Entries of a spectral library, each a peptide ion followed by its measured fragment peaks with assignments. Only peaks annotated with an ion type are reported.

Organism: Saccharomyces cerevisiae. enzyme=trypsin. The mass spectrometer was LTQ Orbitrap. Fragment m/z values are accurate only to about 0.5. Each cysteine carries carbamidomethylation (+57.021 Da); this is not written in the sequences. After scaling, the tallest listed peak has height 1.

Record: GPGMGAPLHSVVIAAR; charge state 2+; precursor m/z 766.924
1062.70: 1.00 = y10,
610.40: 0.57 = y6-H2O,
757.71: 0.37 = p-H2O^2,
453.13: 0.25 = b6-H2O or b10^2,
689.96: 0.16 = y14^2,
715.35: 0.14 = y7,
550.35: 0.12 = b7-H2O,
661.52: 0.11 = y13^2,
595.88: 0.11 = y12^2,
1190.75: 0.11 = y12,
818.59: 0.08 = b9,
852.47: 0.07 = y8,
1133.74: 0.07 = y11,
430.33: 0.05 = y4,
1287.82: 0.05 = b14,
628.41: 0.04 = y6,
1216.63: 0.04 = b13,
471.10: 0.04 = b6,
1004.48: 0.03 = b11,
317.31: 0.03 = y3,
611.55: 0.03 = y6-H2O M+1,
1358.82: 0.03 = b15,
529.45: 0.03 = y5
Chance of being right: 99%

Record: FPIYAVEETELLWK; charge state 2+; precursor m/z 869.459
1047.50: 1.00 = y8,
1380.75: 0.94 = y11,
1146.66: 0.71 = y9,
1217.64: 0.70 = y10,
1048.55: 0.54 = y8 M+1,
1381.76: 0.47 = y11 M+1,
1218.58: 0.39 = y10 M+1,
918.52: 0.38 = y7,
691.42: 0.36 = b6,
747.44: 0.36 = y12^2,
789.47: 0.32 = y6,
1493.79: 0.30 = y12,
493.35: 0.27 = a4,
860.60: 0.25 = p-H2O^2,
820.48: 0.25 = b7,
333.27: 0.23 = y2,
1147.72: 0.23 = y9 M+1,
559.52: 0.21 = y4,
900.59: 0.20 = y7-H2O,
688.57: 0.17 = y5,
1179.52: 0.16 = b10
Chance of being right: 99%